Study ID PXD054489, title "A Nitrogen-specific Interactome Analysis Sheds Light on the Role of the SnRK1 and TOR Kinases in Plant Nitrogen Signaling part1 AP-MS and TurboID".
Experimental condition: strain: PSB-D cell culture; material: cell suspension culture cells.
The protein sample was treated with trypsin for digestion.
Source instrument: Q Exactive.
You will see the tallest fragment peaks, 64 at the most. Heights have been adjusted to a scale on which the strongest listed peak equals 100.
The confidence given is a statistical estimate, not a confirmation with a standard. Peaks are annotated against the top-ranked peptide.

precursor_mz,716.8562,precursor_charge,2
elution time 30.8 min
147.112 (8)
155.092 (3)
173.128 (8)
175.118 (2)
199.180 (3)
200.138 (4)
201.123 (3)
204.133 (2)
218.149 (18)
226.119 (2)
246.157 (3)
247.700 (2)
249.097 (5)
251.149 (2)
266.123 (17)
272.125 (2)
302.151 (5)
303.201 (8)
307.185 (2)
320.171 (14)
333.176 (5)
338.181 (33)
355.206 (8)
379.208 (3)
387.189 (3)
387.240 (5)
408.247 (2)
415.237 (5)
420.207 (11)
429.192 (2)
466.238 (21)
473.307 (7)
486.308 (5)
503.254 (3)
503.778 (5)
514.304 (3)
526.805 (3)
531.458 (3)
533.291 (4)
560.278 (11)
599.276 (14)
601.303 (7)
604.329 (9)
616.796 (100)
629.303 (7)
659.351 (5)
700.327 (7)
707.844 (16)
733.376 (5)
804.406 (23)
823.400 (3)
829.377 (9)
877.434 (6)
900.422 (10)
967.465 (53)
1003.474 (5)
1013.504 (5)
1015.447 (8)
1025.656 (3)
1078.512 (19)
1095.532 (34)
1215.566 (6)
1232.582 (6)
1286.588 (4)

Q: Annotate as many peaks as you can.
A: 147.11 y1, 218.15 y2, 333.18 y3, 420.21 y4, 533.29 y5, 604.33 y6, 733.38 y7, 804.41 y8, 967.47 y9, 1095.53 y10, 1232.58 y11, 616.80 y11^2, 201.12 b2, 338.18 b3, 466.24 b4, 629.30 b5, 829.38 b7, 900.42 b8, 1013.50 b9, 1215.57 b11, 1286.59 b12, 200.14 y2-H2O, 1078.51 y10-NH3, 320.17 b3-H2O, 599.28 b11-H2O^2, 173.13 a2, 601.30 a5, 707.84 precursor-H2O^2, 251.15 int(LH), 266.12 int(HQ), 272.13 int(AEA), 379.21 int(LHQ)

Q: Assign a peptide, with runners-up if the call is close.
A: SLHQYAEALSDAK (0.99)